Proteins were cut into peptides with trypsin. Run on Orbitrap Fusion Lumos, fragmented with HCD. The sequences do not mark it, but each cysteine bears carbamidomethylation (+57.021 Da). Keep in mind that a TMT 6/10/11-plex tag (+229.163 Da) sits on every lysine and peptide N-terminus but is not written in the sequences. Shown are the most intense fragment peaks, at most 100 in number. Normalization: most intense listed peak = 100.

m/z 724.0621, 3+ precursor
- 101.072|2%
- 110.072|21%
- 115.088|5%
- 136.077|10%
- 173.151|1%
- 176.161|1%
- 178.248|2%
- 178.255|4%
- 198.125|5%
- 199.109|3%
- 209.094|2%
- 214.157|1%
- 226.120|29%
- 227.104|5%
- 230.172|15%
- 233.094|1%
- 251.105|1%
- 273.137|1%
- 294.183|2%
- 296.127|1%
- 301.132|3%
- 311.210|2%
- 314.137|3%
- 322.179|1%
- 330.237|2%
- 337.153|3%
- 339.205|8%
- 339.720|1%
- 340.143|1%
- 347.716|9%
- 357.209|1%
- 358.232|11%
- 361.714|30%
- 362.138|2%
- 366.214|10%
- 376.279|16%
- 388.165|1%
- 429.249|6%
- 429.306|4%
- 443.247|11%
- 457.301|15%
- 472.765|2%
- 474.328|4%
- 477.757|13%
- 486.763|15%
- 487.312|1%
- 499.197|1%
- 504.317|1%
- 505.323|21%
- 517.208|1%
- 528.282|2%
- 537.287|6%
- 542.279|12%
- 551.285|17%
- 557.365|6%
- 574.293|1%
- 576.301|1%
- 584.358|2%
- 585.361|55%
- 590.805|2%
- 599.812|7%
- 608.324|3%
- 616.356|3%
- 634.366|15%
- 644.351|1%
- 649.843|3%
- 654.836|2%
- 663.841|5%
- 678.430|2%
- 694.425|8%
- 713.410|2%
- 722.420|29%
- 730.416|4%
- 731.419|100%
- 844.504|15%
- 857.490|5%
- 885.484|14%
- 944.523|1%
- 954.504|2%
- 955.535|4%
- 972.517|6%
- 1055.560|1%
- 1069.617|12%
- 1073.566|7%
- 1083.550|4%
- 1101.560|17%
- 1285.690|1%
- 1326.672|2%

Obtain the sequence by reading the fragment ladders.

The neutral mass calculated from the precursor m/z 724.0621 and charge 3+ is 2169.164 Da.

Take water plus a proton (19.018) as the start and read the y series from the C-terminus:
y1 376.279: +357.261 = K(+229.16)
y2 505.323: +129.044 = E
y3 634.366: +129.043 = E
y4 731.419: +97.053 = P
y5 844.504: +113.085 = L/I
y7 1069.617: +225.113 = perhaps P + Q (order unknown)
y9 1285.690: +216.073 = perhaps D + T, or E + S (order unknown)
Subtracting the last y ion from MH+: 884.48 = an unassigned stretch

b series, read from the N-terminus, beginning at a proton (1.007):
b1 358.232: +357.225 = Q with the terminal +229.16
b2 457.301: +99.069 = V
b3 585.361: +128.060 = Q
b4 722.420: +137.059 = H
b5 885.484: +163.064 = Y
b6 972.517: +87.033 = S
b7 1101.560: +129.043 = E
b9 1326.672: +225.112 = perhaps P + Q (order unknown)

Together the steps give QVQHYSE[225.112]LPEEK, with each open stretch written as its mass. Leu and Ile weigh the same, so both are written L.

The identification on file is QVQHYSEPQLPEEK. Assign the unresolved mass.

The gap of 225.112 is PQ, calculated 225.111.
The peptide's calculated mass is 2169.147 Da.

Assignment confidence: confident
Marked peaks:
376.28,y1
505.32,y2
634.37,y3
731.42,y4
366.21,y4²⁺
844.50,y5
1069.62,y7
1285.69,y9
358.23,b1
457.30,b2
585.36,b3
722.42,b4
361.71,b4²⁺
885.48,b5
443.25,b5²⁺
972.52,b6
486.76,b6²⁺
1101.56,b7
551.29,b7²⁺
599.81,b8²⁺
1326.67,b9
663.84,b9²⁺
487.31,y2-H2O
616.36,y3-H2O
713.41,y4-H2O
357.21,y4-H2O²⁺
955.54,y6-NH3
954.50,b6-H2O
477.76,b6-H2O²⁺
1083.55,b7-H2O
542.28,b7-H2O²⁺
590.81,b8-H2O²⁺
654.84,b9-H2O²⁺
330.24,a1
429.31,a2
557.37,a3
694.43,a4
857.49,a5
944.52,a6
1073.57,a7
198.13,PQ-CO internal
199.11,EP-CO internal
209.09,EP-H2O internal
226.12,PQ internal
227.10,EP internal
233.09,YS-H2O internal
251.11,YS internal
273.14,HY-CO internal
296.13,SEP-H2O internal
301.13,HY internal
314.14,SEP internal
339.21,PQL internal
388.17,HYS internal
517.21,HYSE internal
101.07,imm. Q
110.07,imm. H
136.08,imm. Y
230.17,cleaved tag